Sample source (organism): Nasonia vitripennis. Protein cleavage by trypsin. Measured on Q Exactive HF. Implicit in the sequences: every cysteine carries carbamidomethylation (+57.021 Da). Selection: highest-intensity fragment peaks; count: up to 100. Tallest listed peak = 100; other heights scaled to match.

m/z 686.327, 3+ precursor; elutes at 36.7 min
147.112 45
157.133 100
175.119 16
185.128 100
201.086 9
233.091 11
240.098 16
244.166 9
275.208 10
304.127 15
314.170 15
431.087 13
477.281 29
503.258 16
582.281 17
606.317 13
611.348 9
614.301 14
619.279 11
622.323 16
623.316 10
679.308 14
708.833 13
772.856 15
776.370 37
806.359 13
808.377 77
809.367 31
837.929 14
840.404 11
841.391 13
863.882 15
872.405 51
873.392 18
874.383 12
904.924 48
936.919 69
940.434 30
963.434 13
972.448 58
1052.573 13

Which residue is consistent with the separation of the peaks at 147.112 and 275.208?
The separation is 128.096, consistent with lysine (K) at residue mass 128.095.

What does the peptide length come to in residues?
17 amino acid residues.

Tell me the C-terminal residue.
K = lysine.

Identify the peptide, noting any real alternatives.
LAEQAERYDEM[Oxidation]VEAMKK
ID confidence: very likely
Other contenders: LAEQAERYDEMVEAM[Oxidation]KK, long shot
The fragments leave the site open.

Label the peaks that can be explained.
157.133 is a2 | 185.128 is b2 | 808.377 is y13²⁺ | 936.919 is y15²⁺ | 972.448 is y16²⁺ | 872.405 is y14²⁺ | 904.924 is y15-CH4SO²⁺ | 147.112 is y1 | 477.281 is y4 | 863.882 is y14-NH3²⁺ | 314.170 is b3 | 772.856 is y12²⁺ | 963.434 is y16-H2O²⁺ | 606.317 is y5 | 840.404 is y14-CH4SO²⁺ | 275.208 is y2 | 201.086 is internal-AE

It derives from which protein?
14-3-3 protein epsilon (100114066, A0A7M7H8P9), residues 13 to 29.